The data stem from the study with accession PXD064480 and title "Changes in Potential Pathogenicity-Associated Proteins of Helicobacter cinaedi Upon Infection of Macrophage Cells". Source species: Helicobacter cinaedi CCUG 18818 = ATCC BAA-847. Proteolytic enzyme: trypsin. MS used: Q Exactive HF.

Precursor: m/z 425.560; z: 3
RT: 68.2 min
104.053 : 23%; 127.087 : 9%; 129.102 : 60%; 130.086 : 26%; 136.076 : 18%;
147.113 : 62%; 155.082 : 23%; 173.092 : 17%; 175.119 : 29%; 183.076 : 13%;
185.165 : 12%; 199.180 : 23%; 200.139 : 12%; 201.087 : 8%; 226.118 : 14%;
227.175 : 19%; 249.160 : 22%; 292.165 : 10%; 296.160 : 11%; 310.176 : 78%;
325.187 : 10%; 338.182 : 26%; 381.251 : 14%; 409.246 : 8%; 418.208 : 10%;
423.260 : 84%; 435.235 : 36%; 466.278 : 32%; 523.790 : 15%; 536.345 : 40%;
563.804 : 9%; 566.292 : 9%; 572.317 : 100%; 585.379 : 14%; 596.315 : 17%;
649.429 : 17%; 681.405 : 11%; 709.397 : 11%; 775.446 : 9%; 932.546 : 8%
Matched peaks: 175.12: y1, 338.18: y2, 435.24: y3, 775.45: y6, 466.28: y7(2+), 523.79: y8(2+), 572.32: y9(2+), 418.21: y3-NH3, 563.80: y9-NH3(2+), 325.19: internal NIP, 596.32: internal PDRLN, 709.40: internal PDRLNI, 104.05: imm M, 136.08: imm Y
Plausible peptides:
1. MPDRLNIPYR, 0.99
Formula: C56H91N17O15S | Theoretical neutral mass: 1273.6601 Da | Matched intensity: 35% | Bond coverage: 7 of 9 | Protein match: ABC transporter, ATP-binding protein (ftsE, A0AAI8MQC3) | Location: 200-209 | Neutral mass: 1273.658 Da | Residues the ladder does not order: L5-I7